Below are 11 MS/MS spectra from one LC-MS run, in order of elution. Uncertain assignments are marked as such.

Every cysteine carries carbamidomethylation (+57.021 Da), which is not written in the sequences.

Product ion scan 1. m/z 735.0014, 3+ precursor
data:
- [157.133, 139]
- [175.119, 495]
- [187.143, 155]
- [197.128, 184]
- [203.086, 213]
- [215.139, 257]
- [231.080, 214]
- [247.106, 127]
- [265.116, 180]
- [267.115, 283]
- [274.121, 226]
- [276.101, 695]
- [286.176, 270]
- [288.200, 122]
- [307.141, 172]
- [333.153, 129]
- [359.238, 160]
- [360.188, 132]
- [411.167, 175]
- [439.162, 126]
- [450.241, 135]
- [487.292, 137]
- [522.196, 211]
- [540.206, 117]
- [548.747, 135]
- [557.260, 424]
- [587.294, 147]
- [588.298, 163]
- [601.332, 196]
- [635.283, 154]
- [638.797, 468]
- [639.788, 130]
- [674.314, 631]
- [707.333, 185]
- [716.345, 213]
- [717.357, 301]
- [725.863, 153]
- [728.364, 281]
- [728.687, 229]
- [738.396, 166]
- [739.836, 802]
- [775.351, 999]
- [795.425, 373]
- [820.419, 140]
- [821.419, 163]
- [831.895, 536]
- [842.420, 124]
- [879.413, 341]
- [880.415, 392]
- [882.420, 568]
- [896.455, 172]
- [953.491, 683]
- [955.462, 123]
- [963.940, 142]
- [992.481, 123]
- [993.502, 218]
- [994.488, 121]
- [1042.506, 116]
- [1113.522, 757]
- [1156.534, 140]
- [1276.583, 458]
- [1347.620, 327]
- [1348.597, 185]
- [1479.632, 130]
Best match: SGMYTLAMAYCGTGHNQAIR isolated at M+1 (0.99)
Observed mass: 2201.982 Da (M+1 peak)
Peak annotations:
y14^2+	775.35
y13^2+	739.84
y10	1113.52
b3	276.10
y9	953.49
y12^2+	674.31
y16^2+	882.42
y15^2+	831.90
y1	175.12
y11^2+	638.80
y11	1276.58
y10^2+	557.26
y7	795.43
y12	1347.62
int TLA	286.18
int TL	215.14
int AMA	274.12
int AM	203.09
b5-H2O	522.20
y5	601.33
int TL-H2O	197.13
int YT	265.12
a4	411.17
y8	896.46
y6	738.40
y3	359.24
int TL-CO	187.14
b6-H2O	635.28
y17^2+	963.94
y4	487.29
y10-NH3^2+	548.75
int YT-H2O	247.11
b4	439.16
y2	288.20
b5	540.21

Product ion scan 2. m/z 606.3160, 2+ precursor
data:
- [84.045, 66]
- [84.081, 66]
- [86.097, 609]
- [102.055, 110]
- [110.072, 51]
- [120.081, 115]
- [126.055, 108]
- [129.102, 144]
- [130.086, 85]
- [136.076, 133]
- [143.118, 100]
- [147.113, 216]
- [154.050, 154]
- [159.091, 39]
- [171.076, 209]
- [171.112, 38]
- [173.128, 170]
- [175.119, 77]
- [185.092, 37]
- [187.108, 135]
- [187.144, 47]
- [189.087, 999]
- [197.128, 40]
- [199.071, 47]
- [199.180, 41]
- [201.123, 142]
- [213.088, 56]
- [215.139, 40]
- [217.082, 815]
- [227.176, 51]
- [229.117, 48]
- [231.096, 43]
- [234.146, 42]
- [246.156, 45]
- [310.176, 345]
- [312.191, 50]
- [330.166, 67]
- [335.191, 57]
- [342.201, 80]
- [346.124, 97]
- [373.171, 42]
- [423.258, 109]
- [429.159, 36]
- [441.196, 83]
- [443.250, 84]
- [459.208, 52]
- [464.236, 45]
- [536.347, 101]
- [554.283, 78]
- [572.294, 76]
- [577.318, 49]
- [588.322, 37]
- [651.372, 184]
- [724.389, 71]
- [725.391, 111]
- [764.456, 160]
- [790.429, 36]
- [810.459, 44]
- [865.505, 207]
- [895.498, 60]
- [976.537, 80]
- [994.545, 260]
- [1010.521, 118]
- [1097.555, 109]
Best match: SEETLDLIYK isolated at M+1 (0.99)
Observed mass: 1210.617 Da (M+1 peak)
Peak annotations:
a2	189.09
b2	217.08
immonium L/I	86.10
y2	310.18
y8	994.55
y1	147.11
y7	865.51
y5	651.37
y6	764.46
y1-H2O	129.10
int LD-CO	201.12
immonium Y	136.08
immonium E	102.06
y3	423.26
y4	536.35
b3	346.12
y1-NH3	130.09
int TLDL	443.25
int LDL	342.20
y8-H2O	976.54
int TLD	330.17
immonium K-NH3	84.08
immonium E-H2O	84.05
int ET-H2O	213.09
int ETLD	459.21
int LI	227.18
int LD	229.12
b2-H2O	199.07
int TL-CO	187.14
int ET	231.10
int LI-CO	199.18
int TL	215.14
int TL-H2O	197.13
b4-H2O	429.16

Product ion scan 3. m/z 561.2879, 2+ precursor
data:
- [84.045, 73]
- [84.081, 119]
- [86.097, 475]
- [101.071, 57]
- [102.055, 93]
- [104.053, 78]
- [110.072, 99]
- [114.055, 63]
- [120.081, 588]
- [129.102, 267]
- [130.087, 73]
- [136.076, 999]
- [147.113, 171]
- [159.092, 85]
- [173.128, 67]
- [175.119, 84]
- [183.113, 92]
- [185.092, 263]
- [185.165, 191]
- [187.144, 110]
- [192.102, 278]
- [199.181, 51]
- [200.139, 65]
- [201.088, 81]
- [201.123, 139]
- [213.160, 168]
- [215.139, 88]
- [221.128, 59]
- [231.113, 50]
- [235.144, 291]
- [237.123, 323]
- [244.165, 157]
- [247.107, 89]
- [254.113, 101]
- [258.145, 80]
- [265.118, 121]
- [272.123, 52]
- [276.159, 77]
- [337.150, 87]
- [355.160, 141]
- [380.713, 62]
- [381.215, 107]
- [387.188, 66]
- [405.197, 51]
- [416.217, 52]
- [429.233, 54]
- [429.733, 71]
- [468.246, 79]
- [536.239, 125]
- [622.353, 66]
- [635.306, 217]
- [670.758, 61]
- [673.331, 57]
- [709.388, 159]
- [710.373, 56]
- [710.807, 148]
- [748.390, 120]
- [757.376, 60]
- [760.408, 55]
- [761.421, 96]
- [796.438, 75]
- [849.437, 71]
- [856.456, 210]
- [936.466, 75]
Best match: YTFSSFQIK isolated at M+1 (0.80)
Observed mass: 1120.561 Da (M+1 peak)
Peak annotations:
immonium Y	136.08
immonium F	120.08
immonium L/I	86.10
a2	237.12
y1-H2O	129.10
y7	856.46
y1	147.11
y6	709.39
b2	265.12
immonium K-NH3	84.08
b2-H2O	247.11
y1-NH3	130.09
immonium Q-NH3	84.05
y5	622.35
immonium Q	101.07

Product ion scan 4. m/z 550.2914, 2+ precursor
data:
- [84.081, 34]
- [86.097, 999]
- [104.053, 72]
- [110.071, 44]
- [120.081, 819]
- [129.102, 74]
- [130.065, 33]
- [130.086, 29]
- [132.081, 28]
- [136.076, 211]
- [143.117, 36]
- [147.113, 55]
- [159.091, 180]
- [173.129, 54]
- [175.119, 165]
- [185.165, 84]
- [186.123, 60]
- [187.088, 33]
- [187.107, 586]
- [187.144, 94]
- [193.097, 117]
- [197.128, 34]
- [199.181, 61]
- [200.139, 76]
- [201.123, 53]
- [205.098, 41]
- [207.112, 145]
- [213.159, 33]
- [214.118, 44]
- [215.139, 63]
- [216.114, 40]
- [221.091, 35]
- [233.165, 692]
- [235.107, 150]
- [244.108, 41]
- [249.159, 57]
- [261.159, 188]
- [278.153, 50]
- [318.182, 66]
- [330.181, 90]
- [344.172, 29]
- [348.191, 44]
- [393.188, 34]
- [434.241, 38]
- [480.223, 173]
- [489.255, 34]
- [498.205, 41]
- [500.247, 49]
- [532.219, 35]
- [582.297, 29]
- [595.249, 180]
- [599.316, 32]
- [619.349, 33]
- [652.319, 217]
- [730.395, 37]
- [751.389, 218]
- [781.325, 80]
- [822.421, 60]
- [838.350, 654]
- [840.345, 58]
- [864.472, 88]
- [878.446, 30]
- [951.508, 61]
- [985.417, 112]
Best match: FSIVYQWR isolated at M+1 (0.99)
Observed mass: 1098.568 Da (M+1 peak)
Peak annotations:
immonium L/I	86.10
immonium F	120.08
y5	751.39
y4	652.32
immonium Y	136.08
immonium W	159.09
y1	175.12
b2	235.11
a2	207.11
b3-H2O	330.18
y6	864.47
int IV-CO	185.17
y7	951.51
int SI-CO	173.13
int SI	201.12
b3	348.19
y3	489.26
int IV	213.16
y2-NH3	344.17

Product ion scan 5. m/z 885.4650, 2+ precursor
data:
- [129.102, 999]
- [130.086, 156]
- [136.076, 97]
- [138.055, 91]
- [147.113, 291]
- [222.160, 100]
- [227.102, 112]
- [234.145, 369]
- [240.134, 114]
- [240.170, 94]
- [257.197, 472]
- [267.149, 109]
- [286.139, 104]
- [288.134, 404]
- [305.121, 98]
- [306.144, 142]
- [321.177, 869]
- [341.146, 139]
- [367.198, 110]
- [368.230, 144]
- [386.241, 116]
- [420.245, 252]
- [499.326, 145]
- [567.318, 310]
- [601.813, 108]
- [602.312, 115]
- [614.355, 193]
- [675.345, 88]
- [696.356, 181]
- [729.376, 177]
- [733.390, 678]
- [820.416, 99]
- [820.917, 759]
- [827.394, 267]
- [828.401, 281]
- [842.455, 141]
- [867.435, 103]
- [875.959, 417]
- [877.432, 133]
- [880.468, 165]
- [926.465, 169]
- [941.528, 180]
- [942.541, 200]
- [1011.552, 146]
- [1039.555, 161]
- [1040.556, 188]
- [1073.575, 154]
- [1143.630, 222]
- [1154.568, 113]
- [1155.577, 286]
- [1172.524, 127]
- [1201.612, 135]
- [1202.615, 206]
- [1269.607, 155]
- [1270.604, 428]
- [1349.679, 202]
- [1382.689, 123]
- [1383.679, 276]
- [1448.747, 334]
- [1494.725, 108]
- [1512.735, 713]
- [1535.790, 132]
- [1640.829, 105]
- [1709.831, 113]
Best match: KKEIDDLVMEFVSSK isolated at M+2 (0.99)
Observed mass: 1768.915 Da (M+2 peak)
Peak annotations:
y1-H2O	129.10
y3	321.18
y14^2+ iso1	820.92
b2	257.20
y11 iso1	1270.60
parent-NH3^2+	875.96
y2	234.15
y5	567.32
y1	147.11
y10 iso1	1155.58
y7 iso1	828.40
y7	827.39
y4	420.25
b10 iso1	1202.62
b5	614.36
y9 iso1	1040.56
y6	696.36
b8	941.53
b6	729.38
y8	926.47
y9	1039.56
y1-NH3	130.09
y11	1269.61
b4	499.33
b3-H2O	368.23
b7	842.46
b10	1201.61
y12	1382.69
b3	386.24
y10	1154.57
y14^2+	820.42
b2-NH3	240.17

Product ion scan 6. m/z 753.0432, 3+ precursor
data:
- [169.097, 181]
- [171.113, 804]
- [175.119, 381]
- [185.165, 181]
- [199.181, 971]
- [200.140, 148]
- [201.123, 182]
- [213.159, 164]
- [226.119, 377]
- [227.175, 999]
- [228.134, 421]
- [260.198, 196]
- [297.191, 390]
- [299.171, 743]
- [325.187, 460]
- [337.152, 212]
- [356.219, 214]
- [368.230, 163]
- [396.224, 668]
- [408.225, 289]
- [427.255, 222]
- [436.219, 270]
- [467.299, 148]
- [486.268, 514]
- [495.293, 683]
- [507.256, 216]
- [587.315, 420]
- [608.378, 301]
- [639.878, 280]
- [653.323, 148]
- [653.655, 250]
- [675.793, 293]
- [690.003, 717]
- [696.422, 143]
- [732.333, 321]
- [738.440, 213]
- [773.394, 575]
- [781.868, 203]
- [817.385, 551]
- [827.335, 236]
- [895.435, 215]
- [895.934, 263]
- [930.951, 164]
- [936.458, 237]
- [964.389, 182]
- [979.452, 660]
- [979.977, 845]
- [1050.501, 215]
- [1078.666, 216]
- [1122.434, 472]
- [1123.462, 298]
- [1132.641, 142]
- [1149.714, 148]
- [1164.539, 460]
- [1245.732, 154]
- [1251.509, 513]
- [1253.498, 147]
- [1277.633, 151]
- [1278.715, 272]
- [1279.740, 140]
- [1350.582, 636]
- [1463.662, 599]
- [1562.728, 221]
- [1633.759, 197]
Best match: AVQPAGVAVIVEGTHMCMVMR isolated at M+1 (0.99)
Observed mass: 2256.108 Da (M+1 peak)
Peak annotations:
b2	171.11
b3	299.17
int PAGVAV	495.29
b4	396.22
y11	1350.58
y12	1463.66
y14^2+	817.39
y10	1251.51
int VQP	325.19
int AGV	228.13
y1	175.12
int PAG	226.12
y12^2+	732.33
y11^2+	675.79
y16^2+ iso1	895.93
y18^3+ iso1	653.66
y6	827.34
y13	1562.73
b6-NH3	507.26
y16^2+	895.44
y13^2+	781.87
y14	1633.76
y7	964.39
y17^2+	930.95
a4	368.23
y18^3+	653.32

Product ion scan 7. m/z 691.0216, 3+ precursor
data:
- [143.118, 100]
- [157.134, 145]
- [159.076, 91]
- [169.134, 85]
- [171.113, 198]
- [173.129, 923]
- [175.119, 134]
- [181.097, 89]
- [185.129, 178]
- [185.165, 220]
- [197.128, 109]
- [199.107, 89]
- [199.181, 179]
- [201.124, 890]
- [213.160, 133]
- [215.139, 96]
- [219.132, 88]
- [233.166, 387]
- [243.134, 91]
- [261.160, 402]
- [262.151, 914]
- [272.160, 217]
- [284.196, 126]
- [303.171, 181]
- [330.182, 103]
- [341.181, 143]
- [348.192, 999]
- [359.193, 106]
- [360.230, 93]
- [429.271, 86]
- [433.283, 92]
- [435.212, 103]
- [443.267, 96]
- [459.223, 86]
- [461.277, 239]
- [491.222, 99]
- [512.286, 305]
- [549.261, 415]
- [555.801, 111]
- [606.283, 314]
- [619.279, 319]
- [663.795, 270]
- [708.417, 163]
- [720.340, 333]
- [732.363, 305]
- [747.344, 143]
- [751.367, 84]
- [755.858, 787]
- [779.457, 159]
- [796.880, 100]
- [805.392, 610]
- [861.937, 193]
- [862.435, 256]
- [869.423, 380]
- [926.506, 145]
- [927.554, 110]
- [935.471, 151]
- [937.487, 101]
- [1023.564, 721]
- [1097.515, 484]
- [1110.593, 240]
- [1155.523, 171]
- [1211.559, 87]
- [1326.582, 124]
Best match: SLFLVALDNPMHIQNDSR isolated at M+1 (0.99)
Observed mass: 2070.043 Da (M+1 peak)
Peak annotations:
b3	348.19
a2	173.13
y2	262.15
b2	201.12
y13^2+	755.86
y14^2+	805.39
y9	1097.52
y9^2+	549.26
int LF	261.16
int LF-CO	233.17
y7	869.42
y12^2+	720.34
y5	619.28
y10^2+	606.28
y6	732.36
y11^2+	663.80
y15^2+ iso1	862.44
b4	461.28
int LV-CO	185.17
int VA	171.11
y15^2+	861.94
int AL	185.13
y16^2+	935.47
int AL-CO	157.13
y13-NH3^2+	747.34
y1	175.12
int LV	213.16
int LVA	284.20
y11	1326.58
b3-H2O	330.18
y7^2+	435.21
int VA-CO	143.12
y14-NH3^2+	796.88
y4	491.22
b4-H2O	443.27
int FLV	360.23
a4	433.28
y10	1211.56

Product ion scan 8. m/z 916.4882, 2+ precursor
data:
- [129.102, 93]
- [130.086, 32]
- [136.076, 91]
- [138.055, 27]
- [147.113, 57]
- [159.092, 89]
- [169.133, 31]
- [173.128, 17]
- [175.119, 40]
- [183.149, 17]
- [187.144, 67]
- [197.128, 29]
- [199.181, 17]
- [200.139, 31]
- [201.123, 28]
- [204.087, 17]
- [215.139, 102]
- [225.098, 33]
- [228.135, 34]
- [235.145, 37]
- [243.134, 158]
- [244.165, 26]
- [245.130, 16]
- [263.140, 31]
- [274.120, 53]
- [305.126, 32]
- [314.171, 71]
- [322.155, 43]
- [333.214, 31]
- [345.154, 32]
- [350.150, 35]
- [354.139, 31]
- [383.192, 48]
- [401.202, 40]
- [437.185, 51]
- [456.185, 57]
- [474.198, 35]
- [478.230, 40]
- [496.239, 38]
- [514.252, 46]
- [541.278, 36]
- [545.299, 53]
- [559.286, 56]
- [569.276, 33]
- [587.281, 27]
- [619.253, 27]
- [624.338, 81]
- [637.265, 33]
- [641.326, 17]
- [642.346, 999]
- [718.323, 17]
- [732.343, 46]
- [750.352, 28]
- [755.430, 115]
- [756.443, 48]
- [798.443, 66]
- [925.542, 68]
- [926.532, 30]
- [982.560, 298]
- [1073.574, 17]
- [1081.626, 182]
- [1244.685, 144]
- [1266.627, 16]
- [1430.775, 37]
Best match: IEASWYVGGIIPPDSVK isolated at M+1 (0.99)
Observed mass: 1830.962 Da (M+1 peak)
Peak annotations:
y6	642.35
y10	982.56
y11	1081.63
b2	243.13
y12	1244.69
y7	755.43
a2	215.14
y1-H2O	129.10
immonium Y	136.08
immonium W	159.09
y6-H2O	624.34
b3	314.17
y9	925.54
y1	147.11
a5	559.29
y5	545.30
int SW	274.12
int SWY	437.19
b4-H2O	383.19
b6-H2O	732.34
int WY-CO	322.16
b4	401.20
int PPDSV	496.24
int YV-CO	235.15
y13	1430.78
int WY	350.15
int EASW	474.20
int GGI	228.14
b5-H2O	569.28
int ASW	345.15
y1-NH3	130.09
y3	333.21
int YV	263.14
b6	750.35
b5	587.28

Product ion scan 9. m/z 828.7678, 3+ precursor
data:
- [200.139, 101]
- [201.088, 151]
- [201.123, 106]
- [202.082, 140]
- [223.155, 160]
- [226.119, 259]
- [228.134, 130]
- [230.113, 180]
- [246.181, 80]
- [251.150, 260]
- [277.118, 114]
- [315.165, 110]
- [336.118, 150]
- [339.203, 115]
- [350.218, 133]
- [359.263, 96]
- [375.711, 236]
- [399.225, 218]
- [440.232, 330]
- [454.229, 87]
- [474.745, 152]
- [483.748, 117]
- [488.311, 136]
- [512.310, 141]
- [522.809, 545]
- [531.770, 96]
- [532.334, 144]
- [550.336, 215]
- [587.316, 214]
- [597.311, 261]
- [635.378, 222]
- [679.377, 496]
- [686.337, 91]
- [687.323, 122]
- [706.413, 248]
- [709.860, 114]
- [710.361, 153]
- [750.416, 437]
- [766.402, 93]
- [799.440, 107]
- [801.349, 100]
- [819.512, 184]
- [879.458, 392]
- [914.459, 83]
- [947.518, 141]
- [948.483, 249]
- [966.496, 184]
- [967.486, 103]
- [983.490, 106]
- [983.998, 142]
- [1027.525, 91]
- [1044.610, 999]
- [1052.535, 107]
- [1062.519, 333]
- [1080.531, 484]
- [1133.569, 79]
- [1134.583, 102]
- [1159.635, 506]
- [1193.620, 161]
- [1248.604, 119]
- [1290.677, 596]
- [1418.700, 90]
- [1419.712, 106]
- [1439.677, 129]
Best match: HIVTVEAESNIMDPQLAFELVK isolated at M+1 (0.99)
Observed mass: 2483.282 Da (M+1 peak)
Peak annotations:
y9	1044.61
y11	1290.68
y9^2+	522.81
y10	1159.64
b6	679.38
b10	1080.53
b7	750.42
b8	879.46
b10-H2O	1062.52
b8^2+	440.23
b11^2+	597.31
b2	251.15
int PQ	226.12
b9-H2O	948.48
y6	706.41
b7^2+	375.71
y5	635.38
b5	550.34
b9	966.50
b11	1193.62
a2	223.16
b9-H2O^2+	474.75
int EA	201.09
int SN	202.08
y4	488.31
b3	350.22
int NI	228.13
b13	1439.68
b9^2+	483.75
int PQL	339.20
int FE	277.12
int SNI	315.17
a10	1052.54
int VT	201.12
y17^2+	967.49
int NI-CO	200.14
b10-H2O^2+	531.77
y3	359.26
int DPQL	454.23
y2	246.18

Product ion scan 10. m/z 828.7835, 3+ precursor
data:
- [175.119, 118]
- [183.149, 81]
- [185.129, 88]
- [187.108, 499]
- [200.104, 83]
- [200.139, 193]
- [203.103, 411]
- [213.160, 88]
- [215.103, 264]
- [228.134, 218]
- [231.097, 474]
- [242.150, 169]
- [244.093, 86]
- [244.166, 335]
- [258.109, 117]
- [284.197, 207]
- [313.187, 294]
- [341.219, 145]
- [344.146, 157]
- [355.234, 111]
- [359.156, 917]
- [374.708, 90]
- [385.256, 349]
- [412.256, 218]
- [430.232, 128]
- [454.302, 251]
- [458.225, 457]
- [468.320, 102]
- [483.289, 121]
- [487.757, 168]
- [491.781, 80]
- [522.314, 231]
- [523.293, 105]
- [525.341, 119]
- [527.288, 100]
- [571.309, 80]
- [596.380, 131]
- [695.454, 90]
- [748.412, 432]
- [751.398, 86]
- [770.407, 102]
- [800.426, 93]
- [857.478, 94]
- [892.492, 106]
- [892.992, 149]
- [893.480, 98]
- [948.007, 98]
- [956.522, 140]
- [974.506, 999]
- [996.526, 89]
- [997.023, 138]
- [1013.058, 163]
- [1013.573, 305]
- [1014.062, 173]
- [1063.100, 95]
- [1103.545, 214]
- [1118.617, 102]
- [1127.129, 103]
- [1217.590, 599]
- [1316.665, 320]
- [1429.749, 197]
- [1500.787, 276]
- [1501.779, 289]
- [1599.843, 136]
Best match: TEQVIQALVALVNEPEPEHPLR isolated at M+2 (0.99)
Observed mass: 2483.329 Da (M+2 peak)
Peak annotations:
y8	974.51
b3	359.16
y10	1217.59
b2	231.10
b4	458.23
y6	748.41
a2	203.10
y3	385.26
y11	1316.67
int IQA	313.19
y13 iso1	1501.78
y13	1500.79
y4	522.31
int QV	228.13
int VIQA	412.26
y9	1103.55
int ALV	284.20
y12	1429.75
int QV-CO	200.14
int IQ	242.15
y8^2+	487.76
y18^2+	1013.06
y16^2+ iso1	892.99
int QVI	341.22
y17^2+	956.52
y14	1599.84
a4	430.23
y1	175.12
int EQ	258.11
int ALVA	355.23
y16^2+	892.49
b7	770.41
y17-NH3^2+	948.01
y14^2+	800.43
y6^2+	374.71
int AL	185.13
int VI	213.16
int NE	244.09
int QA	200.10
b5	571.31

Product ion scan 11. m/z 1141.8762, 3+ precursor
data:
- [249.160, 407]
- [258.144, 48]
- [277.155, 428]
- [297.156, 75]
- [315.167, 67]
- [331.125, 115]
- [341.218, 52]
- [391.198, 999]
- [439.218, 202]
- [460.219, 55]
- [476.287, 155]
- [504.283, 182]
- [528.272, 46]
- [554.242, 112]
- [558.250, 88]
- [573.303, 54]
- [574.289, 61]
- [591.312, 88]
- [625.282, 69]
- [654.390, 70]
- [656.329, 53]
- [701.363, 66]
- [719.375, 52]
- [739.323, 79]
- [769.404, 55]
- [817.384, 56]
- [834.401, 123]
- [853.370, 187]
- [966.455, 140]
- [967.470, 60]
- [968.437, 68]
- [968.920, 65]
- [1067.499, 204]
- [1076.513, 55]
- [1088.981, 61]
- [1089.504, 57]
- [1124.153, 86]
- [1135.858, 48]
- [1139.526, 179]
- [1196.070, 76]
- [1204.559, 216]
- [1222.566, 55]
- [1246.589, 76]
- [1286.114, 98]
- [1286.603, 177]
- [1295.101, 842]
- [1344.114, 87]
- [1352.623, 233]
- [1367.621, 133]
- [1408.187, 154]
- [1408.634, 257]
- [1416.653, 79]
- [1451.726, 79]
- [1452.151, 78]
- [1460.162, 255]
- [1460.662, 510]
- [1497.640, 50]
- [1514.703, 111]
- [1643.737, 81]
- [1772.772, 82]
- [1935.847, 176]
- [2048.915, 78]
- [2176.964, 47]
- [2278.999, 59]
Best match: YLNLSQDPTLTQIYEEFYHTINNADYEK isolated at M+1 (0.99)
Observed mass: 3422.607 Da (M+1 peak)
Peak annotations:
b3	391.20
y21^2+	1295.10
y24^2+ iso1	1460.66
b2	277.16
a2	249.16
y24^2+	1460.16
y22^2+	1352.62
y10	1204.56
y9	1067.50
y3	439.22
y7	853.37
b4	504.28
y18^2+	1139.53
y21-NH3^2+	1286.60
y15	1935.85
a4	476.29
y8	966.46
y11	1367.62
b7	834.40
int SQD	331.13
y4	554.24
y12	1514.70
y21-H2O^2+	1286.11
b5	591.31
y22-NH3^2+	1344.11
y14	1772.77
y13	1643.74
y6	739.32
y23^2+	1416.65
y16	2048.92
y19^2+	1196.07
y20^2+	1246.59
int NLS-H2O	297.16
y5	625.28
y15^2+	968.44
int NLS	315.17
b6-H2O	701.36
b5-NH3	574.29
y17^2+	1088.98
b7-NH3	817.38
b5-H2O	573.30
b6	719.38
int LNL	341.22
parent-NH3^3+	1135.86
y2-H2O	258.14
y17	2176.96

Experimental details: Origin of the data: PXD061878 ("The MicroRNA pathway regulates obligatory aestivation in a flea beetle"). The sample analysed here came from Psylliodes chrysocephalus. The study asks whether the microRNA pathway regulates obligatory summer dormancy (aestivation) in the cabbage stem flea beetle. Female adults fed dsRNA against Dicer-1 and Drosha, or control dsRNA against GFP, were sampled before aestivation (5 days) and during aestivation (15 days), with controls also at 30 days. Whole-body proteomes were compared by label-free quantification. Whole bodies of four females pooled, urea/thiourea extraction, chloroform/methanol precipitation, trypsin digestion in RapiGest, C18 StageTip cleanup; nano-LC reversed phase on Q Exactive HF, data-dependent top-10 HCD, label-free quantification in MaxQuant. For digestion, trypsin was used. These are HCD spectra.